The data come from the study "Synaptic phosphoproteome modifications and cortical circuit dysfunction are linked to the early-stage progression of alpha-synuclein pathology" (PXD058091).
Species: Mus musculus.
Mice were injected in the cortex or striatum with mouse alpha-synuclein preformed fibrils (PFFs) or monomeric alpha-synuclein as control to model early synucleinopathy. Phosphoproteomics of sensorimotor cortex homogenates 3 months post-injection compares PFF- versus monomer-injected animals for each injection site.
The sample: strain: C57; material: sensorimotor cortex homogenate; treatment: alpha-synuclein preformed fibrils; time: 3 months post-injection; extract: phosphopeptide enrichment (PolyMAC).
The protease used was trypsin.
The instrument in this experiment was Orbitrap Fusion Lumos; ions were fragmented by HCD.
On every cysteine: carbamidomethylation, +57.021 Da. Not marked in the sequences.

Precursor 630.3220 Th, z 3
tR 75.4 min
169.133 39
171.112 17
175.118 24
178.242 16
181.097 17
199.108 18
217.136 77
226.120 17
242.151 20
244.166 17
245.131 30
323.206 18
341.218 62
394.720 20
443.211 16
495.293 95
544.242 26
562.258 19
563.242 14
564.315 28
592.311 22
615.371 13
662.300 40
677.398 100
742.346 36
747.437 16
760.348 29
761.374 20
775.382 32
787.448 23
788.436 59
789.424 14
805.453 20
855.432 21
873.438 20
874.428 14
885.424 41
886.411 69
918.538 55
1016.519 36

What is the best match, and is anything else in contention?
* IMETSPTLLQIS(ph)PGPPK	99%

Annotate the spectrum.
171.112: y3++, 181.097: int PT-H2O, 199.108: int PT, 217.136: a2, 242.151: int LQ, 244.166: y2, 245.131: b2, 323.206: y3-H2O, 341.218: y3, 443.211: y8-H2O++, 495.293: y5, 544.242: b5-H2O, 562.258: b5, 564.315: y6-H3PO4, 615.371: y12-H3PO4++, 662.300: y6, 677.398: y7-H3PO4, 742.346: b7-H2O, 760.348: b7, 775.382: y7, 805.453: y8-H3PO4, 855.432: b8-H2O, 873.438: b8, 885.424: y8-H2O, 886.411: y8-NH3, 918.538: y9-H3PO4, 1016.519: y9